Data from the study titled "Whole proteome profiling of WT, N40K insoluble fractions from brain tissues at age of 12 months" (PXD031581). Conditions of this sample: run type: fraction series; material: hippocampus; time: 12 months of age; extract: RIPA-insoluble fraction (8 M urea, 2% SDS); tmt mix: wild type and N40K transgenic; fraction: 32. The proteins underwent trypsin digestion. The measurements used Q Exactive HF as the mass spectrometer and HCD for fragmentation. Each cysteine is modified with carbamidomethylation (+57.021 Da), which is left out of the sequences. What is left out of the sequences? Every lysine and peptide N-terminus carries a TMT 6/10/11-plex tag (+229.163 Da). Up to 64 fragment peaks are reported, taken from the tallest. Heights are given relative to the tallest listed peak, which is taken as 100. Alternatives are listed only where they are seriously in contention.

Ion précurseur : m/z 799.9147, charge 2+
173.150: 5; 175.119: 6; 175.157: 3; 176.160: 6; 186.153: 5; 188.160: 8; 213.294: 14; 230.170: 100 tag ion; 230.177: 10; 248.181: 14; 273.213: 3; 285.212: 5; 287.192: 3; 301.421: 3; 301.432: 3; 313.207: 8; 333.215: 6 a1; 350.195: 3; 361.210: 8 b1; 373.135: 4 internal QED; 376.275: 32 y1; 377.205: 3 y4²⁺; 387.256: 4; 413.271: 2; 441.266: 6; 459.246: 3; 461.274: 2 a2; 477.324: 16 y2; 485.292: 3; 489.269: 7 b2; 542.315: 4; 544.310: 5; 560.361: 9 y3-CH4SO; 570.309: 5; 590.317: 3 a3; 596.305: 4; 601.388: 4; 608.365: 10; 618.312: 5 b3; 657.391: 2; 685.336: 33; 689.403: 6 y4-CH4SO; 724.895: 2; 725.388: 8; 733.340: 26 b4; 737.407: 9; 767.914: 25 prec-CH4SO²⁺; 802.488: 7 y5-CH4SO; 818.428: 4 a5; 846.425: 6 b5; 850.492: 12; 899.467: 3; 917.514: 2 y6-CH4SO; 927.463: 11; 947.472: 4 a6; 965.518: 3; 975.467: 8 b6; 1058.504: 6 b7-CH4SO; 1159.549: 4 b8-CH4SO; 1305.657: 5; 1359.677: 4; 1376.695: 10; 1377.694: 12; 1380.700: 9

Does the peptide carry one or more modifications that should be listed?
Yes. To report: oxidation on M7.

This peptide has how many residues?
Residues: 9.

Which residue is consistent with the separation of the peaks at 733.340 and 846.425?
Between the peaks lies a gap of 113.085, matching leucine or isoleucine (L/I), for which the residue mass is 113.084.

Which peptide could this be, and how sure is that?
  MQEDIEM(ox)TK | 0.99